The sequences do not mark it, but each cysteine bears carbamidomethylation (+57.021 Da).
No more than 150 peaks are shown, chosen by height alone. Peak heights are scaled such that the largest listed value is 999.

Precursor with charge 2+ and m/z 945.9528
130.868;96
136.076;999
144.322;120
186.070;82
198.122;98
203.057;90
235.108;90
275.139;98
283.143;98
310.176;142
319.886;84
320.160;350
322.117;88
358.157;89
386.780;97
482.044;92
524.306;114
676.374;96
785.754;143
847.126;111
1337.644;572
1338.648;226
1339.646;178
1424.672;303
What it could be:
- GVYFSPEETELDLTYK - very likely, 90%
PTMs: none | Calculated monoisotopic mass: 1889.8935 Da | Intensity explained: 67% | Cleavages seen: 5 of 15 | Protein: Glucose-6-phosphate 1-dehydrogenase (G6PD, A0A671W2T6) | Protein positions: 437-452 | Specificity: one end was not made by the enzyme | Order not fixed by the main ion series: G1-Y3, P6-D12, L13-T14, Y15-K16
Explained peaks: immonium Y 136.076; internal FS 235.108; y2+ 310.176; b3+ 320.160; y4+ 524.306; y11+ 1337.644; y11+ isotope 1338.648; y11+ 2nd isotope 1339.646; y12+ 1424.672

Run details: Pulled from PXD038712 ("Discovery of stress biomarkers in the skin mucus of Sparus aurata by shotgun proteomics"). Species of origin: Sparus aurata. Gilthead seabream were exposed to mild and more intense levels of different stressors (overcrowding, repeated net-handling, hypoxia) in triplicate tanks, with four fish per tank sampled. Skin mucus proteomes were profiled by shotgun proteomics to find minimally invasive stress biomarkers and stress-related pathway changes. Sample details: material: skin mucus; treatment: hypoxia. The digestion used trypsin. The measurements were made on Q Exactive.